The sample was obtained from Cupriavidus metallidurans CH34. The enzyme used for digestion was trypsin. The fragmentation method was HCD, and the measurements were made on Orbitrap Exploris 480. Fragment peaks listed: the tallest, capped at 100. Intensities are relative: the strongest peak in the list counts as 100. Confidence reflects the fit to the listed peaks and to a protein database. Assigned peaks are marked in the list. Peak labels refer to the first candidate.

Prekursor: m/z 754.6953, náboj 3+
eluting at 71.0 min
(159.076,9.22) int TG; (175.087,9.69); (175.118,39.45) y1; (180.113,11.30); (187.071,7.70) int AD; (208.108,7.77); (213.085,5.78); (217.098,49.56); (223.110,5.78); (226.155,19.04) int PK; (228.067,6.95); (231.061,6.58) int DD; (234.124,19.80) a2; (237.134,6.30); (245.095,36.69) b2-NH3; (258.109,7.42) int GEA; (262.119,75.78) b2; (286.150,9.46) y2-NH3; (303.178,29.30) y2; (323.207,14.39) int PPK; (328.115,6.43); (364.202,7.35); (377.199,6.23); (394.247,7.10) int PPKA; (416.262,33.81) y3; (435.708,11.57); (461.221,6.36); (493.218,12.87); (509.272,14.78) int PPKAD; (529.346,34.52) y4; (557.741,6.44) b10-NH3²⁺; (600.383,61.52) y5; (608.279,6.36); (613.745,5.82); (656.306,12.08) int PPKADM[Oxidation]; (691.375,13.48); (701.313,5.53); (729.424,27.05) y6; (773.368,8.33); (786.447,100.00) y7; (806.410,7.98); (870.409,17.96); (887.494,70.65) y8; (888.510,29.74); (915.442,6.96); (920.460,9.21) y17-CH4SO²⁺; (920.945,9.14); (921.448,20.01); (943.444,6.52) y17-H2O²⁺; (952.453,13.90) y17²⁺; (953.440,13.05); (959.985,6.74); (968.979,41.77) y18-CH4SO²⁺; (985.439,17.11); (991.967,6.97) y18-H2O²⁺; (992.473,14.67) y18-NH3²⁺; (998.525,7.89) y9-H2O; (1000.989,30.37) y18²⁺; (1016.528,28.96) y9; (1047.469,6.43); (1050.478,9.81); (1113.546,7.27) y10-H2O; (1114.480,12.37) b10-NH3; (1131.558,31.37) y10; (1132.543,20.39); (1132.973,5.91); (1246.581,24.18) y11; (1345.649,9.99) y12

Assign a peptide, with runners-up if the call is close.
  FNPPKADM[Oxidation]VDDETGEALIQR, very strong, 99%

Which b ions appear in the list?
b2.